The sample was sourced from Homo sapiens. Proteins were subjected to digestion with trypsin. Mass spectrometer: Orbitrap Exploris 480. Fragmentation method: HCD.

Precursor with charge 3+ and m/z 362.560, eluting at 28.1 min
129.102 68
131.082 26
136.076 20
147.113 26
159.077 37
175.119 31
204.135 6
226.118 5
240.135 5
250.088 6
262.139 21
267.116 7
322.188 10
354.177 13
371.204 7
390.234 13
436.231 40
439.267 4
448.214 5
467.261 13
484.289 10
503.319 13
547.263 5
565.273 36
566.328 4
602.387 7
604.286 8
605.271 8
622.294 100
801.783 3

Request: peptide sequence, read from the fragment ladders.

Taking the precursor at m/z 362.560 with its charge of 3+, we get a neutral mass of 1084.658 Da.

Starting from water plus a proton (19.018), the y series reads from the C-terminus:
y1 147.113: +128.095 = K
y2 262.139: +115.026 = D
y3 390.234: +128.095 = K
y4 503.319: +113.085 = L/I
y5 602.387: +99.068 = V
MH+ exceeds the last y ion by 483.28, corresponding to an open gap

b series | from N-terminus | start H+ (1.007):
b? 371.204: +370.197 = an open gap
b? 484.289: +113.085 = L/I

Reading, N- to C-terminus: [gap 370.197]LVLKDK (unresolved stretches are given as masses). L is written for L/I.

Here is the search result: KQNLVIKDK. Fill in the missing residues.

Gap 370.197 -> KQN (370.196)
The whole peptide comes to 1084.660 Da, against 1084.658 measured.

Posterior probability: 0.99
What each peak is: 147.113 = y1, 262.139 = y2, 390.234 = y3, 503.319 = y4, 602.387 = y5, 371.204 = b3, 484.289 = b4, 129.102 = y1-H2O, 240.135 = b2-NH3, 354.177 = b3-NH3, 467.261 = b4-NH3, 566.328 = b5-NH3